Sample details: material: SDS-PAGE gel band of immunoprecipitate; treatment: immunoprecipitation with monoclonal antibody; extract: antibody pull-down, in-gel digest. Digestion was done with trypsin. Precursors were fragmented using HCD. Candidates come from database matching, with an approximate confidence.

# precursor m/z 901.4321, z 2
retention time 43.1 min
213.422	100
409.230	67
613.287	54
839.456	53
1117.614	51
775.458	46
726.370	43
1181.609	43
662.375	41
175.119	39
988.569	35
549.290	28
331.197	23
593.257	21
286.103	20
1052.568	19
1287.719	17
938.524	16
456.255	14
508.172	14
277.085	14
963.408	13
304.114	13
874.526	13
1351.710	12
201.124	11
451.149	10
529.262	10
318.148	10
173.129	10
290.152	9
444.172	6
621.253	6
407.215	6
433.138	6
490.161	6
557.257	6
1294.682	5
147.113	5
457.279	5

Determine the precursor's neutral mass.
M = (m/z − 1.00728) × 2 = 1800.850 Da.

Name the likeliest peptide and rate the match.
SSEM[Oxidation]GIENVILGM[Oxidation]PHR (prob. 0.99)

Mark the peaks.
175.119 (y1+); 409.230 (y3+); 613.287 (y5+); 726.370 (y6+); 839.456 (y7+); 938.524 (y8+); 1052.568 (y9+); 1181.609 (y10+); 1294.682 (y11+); 1351.710 (y12+); 304.114 (b3+); 451.149 (b4+); 508.172 (b5+); 621.253 (b6+); 963.408 (b9+); 549.290 (y5-CH4SO+); 662.375 (y6-CH4SO+); 775.458 (y7-CH4SO+); 874.526 (y8-CH4SO+); 988.569 (y9-CH4SO+); 1117.614 (y10-CH4SO+); 1287.719 (y12-CH4SO+); 286.103 (b3-H2O+); 433.138 (b4-H2O+); 444.172 (b5-CH4SO+); 490.161 (b5-H2O+); 557.257 (b6-CH4SO+); 593.257 (a6+); 277.085 (int. EM[Oxidation]); 318.148 (int. M[Oxidation]GI)

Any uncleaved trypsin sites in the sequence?
No, none.